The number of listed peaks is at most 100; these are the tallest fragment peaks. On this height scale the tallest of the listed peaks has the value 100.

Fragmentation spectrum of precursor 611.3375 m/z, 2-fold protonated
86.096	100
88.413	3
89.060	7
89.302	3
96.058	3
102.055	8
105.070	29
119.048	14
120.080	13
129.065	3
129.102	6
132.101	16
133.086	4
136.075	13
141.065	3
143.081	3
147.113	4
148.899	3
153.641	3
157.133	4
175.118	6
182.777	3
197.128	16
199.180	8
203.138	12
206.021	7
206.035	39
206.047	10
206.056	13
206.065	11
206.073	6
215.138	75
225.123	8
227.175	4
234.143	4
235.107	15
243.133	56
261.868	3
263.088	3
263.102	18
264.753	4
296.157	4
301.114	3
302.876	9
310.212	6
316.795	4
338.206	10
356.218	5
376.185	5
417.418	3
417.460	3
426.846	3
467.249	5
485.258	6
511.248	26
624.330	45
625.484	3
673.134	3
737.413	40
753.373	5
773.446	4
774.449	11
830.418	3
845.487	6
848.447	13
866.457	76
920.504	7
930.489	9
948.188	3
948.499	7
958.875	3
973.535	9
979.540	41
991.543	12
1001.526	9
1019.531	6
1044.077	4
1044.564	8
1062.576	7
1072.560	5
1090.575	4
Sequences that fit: unknown
Precursor neutral mass: 1220.660 Da

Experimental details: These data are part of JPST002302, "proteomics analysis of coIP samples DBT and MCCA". Species of origin: Mus musculus. Sample conditions: genotype: wild type; treatment: anti-DBT antibody pull-down. Digestion: trypsin. Data were collected with HCD fragmentation on Q Exactive.